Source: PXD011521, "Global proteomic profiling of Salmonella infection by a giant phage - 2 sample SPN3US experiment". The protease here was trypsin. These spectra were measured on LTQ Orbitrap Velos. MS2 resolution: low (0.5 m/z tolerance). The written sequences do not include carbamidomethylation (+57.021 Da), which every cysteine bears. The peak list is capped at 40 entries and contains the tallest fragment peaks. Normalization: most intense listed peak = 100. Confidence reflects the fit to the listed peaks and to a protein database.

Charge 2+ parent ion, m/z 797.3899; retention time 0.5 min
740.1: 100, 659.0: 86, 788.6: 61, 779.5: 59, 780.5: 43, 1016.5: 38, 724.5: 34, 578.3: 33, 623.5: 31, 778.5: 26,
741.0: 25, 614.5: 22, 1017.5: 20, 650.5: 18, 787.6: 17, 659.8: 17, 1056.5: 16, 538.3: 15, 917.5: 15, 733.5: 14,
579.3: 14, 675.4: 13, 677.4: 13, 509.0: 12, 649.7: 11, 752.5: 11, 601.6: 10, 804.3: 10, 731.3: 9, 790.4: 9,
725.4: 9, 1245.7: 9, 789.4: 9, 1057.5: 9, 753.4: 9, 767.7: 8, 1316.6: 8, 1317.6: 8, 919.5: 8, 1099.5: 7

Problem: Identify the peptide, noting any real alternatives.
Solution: DRHEHELVTQAMK
P(correct): 99%

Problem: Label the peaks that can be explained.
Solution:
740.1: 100 y12++, 659.0: 86 b11++, 788.6: 61 p-H2O++, 779.5: 59 unknown, 780.5: 43 unknown, 1016.5: 38 b8, 724.5: 34 b12++, 578.3: 33 y5, 623.5: 31 b10++, 778.5: 26 unknown,
741.0: 25 unknown, 614.5: 22 unknown, 1017.5: 20 b8 M+1, 650.5: 18 unknown, 787.6: 17 unknown, 659.8: 17 unknown, 1056.5: 16 y9, 538.3: 15 b4, 917.5: 15 b7, 733.5: 14 unknown,
579.3: 14 y5 M+1, 675.4: 13 b5, 677.4: 13 y6, 509.0: 12 b8++, 649.7: 11 unknown, 752.5: 11 unknown, 601.6: 10 unknown, 804.3: 10 b6, 731.3: 9 unknown, 790.4: 9 y7,
725.4: 9 unknown, 1245.7: 9 b10, 789.4: 9 unknown, 1057.5: 9 y9 M+1, 753.4: 9 unknown, 767.7: 8 unknown, 1316.6: 8 b11, 1317.6: 8 b11 M+1, 919.5: 8 y8, 1099.5: 7 b9-H2O

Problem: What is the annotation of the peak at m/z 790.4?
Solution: For m/z 790.4, the assignment is y7: the last 7 residues (LVTQAMK), charge 1+.